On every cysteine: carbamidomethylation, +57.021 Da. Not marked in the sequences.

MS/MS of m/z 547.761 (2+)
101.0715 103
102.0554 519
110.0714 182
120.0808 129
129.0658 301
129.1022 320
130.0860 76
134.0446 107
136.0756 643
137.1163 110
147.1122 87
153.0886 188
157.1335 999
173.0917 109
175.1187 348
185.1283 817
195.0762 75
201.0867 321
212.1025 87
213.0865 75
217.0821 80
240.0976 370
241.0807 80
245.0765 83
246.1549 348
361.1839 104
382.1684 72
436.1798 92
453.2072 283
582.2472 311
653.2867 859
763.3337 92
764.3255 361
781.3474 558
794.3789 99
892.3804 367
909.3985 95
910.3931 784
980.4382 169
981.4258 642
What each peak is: a2 = 157.1335, y5 = 653.2867, b2 = 185.1283, y7 = 910.3931, Imm-Y = 136.0756, y8 = 981.4258, y6 = 781.3474, Imm-E = 102.0554, y7-H2O = 892.3804, y6-NH3 = 764.3255, internal AE = 201.0867, y4 = 582.2472, y3 = 453.2072, internal AE-CO = 173.0917, y1 = 134.0446, Imm-Q = 101.0715, y3-NH3 = 436.1798, y6-H2O = 763.3337, y6-H2O^2 = 382.1684
Proposed peptide: LAEQAERYD (firm, 99%)
Mods: none | Formula: C46H71N13O18 | Bond coverage: 7 of 8 | Order not fixed by the main ion series: R7-Y8

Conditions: Biological source: Homo sapiens. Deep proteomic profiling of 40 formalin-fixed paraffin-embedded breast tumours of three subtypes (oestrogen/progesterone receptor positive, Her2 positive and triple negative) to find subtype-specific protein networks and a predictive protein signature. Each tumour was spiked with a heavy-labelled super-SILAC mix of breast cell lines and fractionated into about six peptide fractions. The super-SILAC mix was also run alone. Sample conditions: material: breast tumour tissue (FFPE) spiked with super-SILAC mix. Fragment ions were generated by HCD.